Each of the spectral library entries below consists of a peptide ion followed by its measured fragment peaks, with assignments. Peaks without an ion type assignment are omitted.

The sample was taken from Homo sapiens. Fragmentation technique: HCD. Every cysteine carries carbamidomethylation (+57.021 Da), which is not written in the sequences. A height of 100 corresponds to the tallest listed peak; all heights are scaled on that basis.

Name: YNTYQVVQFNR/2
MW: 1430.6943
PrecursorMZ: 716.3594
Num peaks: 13
136.077 93 imm Y
175.120 10 y1
278.115 65 b2
289.166 13 y2
361.154 25 b3-H2O
379.163 20 b3
436.230 20 y3
564.290 53 y4
663.361 73 y5
762.432 100 y6
890.498 92 y7
1053.552 50 y8
1154.604 63 y9
Est. probability: 0.99

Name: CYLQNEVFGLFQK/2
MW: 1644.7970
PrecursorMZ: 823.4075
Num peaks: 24
120.081 42 imm F
129.103 17 y1-H2O
133.043 5 a1
136.076 20 imm Y
147.113 11 y1
171.113 5 internal GL
205.097 4 internal FG
242.150 5 internal LQ
258.145 16 y2-NH3
275.170 6 y2
276.133 5 internal FQ
296.106 100 a2
324.102 47 b2
343.161 5 internal NEV
422.239 25 y3
437.186 34 b3
592.347 22 y5
739.412 27 y6
838.476 14 y7
967.523 11 y8
1081.571 32 y9
1192.598 16 y10-NH3
1209.621 18 y10
1322.700 28 y11
Est. probability: 0.99